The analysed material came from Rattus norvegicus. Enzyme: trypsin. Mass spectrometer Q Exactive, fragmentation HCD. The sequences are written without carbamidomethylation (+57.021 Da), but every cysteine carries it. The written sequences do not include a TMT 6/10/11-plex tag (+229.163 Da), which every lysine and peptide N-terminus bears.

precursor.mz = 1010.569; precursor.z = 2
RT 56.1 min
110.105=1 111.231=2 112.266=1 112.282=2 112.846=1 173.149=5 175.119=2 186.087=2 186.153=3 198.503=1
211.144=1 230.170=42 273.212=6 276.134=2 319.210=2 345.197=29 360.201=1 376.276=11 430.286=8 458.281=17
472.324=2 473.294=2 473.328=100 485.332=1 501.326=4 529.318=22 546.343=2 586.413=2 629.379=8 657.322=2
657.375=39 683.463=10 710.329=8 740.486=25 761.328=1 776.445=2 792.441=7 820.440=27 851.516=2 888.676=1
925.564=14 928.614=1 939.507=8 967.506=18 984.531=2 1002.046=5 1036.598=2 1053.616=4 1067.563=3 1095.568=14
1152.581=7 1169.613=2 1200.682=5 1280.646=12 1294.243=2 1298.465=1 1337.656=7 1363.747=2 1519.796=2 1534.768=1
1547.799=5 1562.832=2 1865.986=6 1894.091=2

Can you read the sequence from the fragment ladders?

Converting the precursor at m/z 1010.569 (2+) to neutral mass gives 2019.123 Da.

With water plus a proton (19.018) as the starting point, the y ladder from the C-terminus reads:
y1 376.276: +357.258 = K(+229.16)
y2 473.328: +97.052 = P
y3 586.413: +113.085 = L/I
y4 683.463: +97.050 = P
y5 740.486: +57.023 = G
y7 925.564: +185.078 = perhaps A + N, or G + Q (order unknown)
y8 1053.616: +128.052 = Q
y9 1200.682: +147.066 = F
y10 1363.747: +163.065 = Y
y12 1562.832: +199.085 = perhaps A + Q (order unknown)
Last y -> MH+ (whole peptide): 457.30 = a gap (residues unknown)

Start at 1.007 (a proton) and follow the b series from the N-terminus:
b1 345.197: +344.190 = D with the terminal +229.16
b2 458.281: +113.084 = L/I
b3 529.318: +71.037 = A
b4 657.375: +128.057 = Q
b5 820.440: +163.065 = Y
b6 967.506: +147.066 = F
b7 1095.568: +128.062 = Q
b8 1152.581: +57.013 = G
b9 1280.646: +128.065 = Q
b10 1337.656: +57.010 = G
b12 1547.799: +210.143 = perhaps L/I + P (order unknown)
Difference between MH+ less water and the last b ion: 454.32 = perhaps K(+229.16) + P (order unknown)

The match is the peptide DLAQYFQGQGPLPK. Its calculated mass is 2019.120 Da. The steps do not tell L from I, so the letters chosen there are not shown by the ladders.

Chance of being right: 0.99
Annotated peaks: 376.276 is y1, 473.328 is y2, 586.413 is y3, 683.463 is y4, 740.486 is y5, 925.564 is y7, 1053.616 is y8, 1200.682 is y9, 1363.747 is y10, 1562.832 is y12, 345.197 is b1, 458.281 is b2, 529.318 is b3, 657.375 is b4, 820.440 is b5, 967.506 is b6, 1095.568 is b7, 1152.581 is b8, 1280.646 is b9, 1337.656 is b10, 1547.799 is b12, 851.516 is y6-NH3, 1036.598 is y8-NH3, 430.286 is a2, 501.326 is a3, 629.379 is a4, 792.441 is a5, 939.507 is a6, 1067.563 is a7, 1002.046 is prec-NH3++, 186.087 is internal QG, 211.144 is internal PL, 276.134 is internal FQ, 230.170 is whole tag